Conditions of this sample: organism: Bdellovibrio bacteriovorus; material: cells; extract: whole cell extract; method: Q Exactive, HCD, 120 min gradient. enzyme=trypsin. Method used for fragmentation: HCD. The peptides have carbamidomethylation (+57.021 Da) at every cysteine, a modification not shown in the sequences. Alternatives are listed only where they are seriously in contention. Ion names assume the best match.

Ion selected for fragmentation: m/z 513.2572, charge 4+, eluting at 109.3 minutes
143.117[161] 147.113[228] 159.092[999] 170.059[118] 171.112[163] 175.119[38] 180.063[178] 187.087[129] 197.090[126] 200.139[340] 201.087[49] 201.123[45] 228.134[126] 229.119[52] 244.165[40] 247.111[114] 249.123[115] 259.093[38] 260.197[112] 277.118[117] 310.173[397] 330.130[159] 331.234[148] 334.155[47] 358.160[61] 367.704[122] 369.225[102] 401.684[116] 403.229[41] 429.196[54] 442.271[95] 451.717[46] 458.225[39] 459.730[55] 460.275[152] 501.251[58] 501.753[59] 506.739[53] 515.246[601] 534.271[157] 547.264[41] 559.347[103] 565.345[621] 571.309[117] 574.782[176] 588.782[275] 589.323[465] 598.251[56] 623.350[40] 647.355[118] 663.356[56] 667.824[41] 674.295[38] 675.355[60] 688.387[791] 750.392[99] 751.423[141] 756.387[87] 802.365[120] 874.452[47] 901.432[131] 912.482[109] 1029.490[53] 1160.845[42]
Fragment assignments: y1 (147.113) | immonium W (159.092) | a2 (200.139) | int EA (201.087) | int VE-CO (201.123) | b2 (228.134) | int VE (229.119) | int EE (259.093) | y2 (260.197) | int EEA (330.130) | y3 (331.234) | int FW (334.155) | int VEE (358.160) | b7^2 (401.684) | int VEEA (429.196) | y4-H2O (442.271) | y4 (460.275) | b9-NH3^2 (506.739) | b9^2 (515.246) | y5-H2O (571.309) | b10^2 (588.782) | y5 (589.323) | y6 (688.387) | b7 (802.365) | y7 (874.452) | b8 (901.432) | b9 (1029.490)
Best hit: NIQDHHGVQFWVEEALK
P(correct): 99%
PTMs: none; Elemental formula: C93H136N26O27; Theoretical neutral mass: 2049.0068 Da; Precursor error: -3.5 ppm; Matched intensity: 57%; Bonds covered: 11 of 16; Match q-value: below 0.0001; Species: Bdellovibrio bacteriovorus; Observed mass: 2049.000 Da; Stretches of unproven order: N1-I2, Q3-G7